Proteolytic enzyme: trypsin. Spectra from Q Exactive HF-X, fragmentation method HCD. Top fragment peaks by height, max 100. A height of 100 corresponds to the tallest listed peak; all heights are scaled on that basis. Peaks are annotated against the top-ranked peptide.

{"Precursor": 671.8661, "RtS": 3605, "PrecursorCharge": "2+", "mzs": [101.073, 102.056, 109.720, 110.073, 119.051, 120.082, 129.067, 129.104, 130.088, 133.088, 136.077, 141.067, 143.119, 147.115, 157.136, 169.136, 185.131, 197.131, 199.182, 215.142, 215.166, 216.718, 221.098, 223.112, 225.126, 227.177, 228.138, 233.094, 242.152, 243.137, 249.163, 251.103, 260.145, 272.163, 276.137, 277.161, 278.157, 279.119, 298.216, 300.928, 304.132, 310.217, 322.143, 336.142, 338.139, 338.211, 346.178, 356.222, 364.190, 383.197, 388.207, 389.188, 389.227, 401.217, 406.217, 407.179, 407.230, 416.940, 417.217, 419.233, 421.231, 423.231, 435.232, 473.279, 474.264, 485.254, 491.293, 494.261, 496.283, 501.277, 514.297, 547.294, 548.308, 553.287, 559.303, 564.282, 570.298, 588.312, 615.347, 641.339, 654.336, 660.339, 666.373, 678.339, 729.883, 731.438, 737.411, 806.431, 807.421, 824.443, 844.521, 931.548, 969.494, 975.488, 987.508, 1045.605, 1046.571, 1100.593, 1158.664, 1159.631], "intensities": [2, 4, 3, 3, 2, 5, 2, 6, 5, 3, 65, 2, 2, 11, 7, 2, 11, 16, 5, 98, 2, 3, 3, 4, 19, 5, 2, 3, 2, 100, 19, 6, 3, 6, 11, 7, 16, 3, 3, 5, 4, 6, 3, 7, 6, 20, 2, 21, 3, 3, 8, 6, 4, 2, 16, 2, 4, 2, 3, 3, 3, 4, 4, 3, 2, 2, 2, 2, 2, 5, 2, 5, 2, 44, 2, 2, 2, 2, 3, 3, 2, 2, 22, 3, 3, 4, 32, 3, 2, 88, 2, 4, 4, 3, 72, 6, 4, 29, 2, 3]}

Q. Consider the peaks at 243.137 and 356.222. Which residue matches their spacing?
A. The gap comes to 113.085. The residue that fits is leucine or isoleucine (L/I), residue mass 113.084.

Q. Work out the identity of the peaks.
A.
147.115	y1
278.157	y2
406.217	y3
553.287	y4
666.373	y5
737.411	y6
824.443	y7
987.508	y8
494.261	y8(2+)
1100.593	y9
243.137	b2
356.222	b3
129.104	y1-H2O
130.088	y1-NH3
260.145	y2-H2O
388.207	y3-H2O
389.188	y3-NH3
806.431	y7-H2O
807.421	y7-NH3
969.494	y8-H2O
485.254	y8-H2O(2+)
225.126	b2-H2O
338.211	b3-H2O
501.277	b4-H2O
588.312	b5-H2O
102.056	a1
215.142	a2
199.182	internal LL-CO
227.177	internal LL
272.163	internal SAI
276.137	internal FQ
304.132	internal YSA-H2O
322.143	internal YSA
346.178	internal LYS-H2O
364.190	internal LYS
407.179	internal FQM
419.233	internal SAIF
435.232	internal LYSA
101.073	imm(Q)
120.082	imm(F)
136.077	imm(Y)

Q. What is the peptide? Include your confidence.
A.
  ELLYSAIFQMK | 0.99
Looks chimeric with: LAINSLDVLSGLK, charge 2, m/z 671.91; its peaks: b2 185.131, b3 298.216, y7 731.438, y8 844.521, y10 1045.605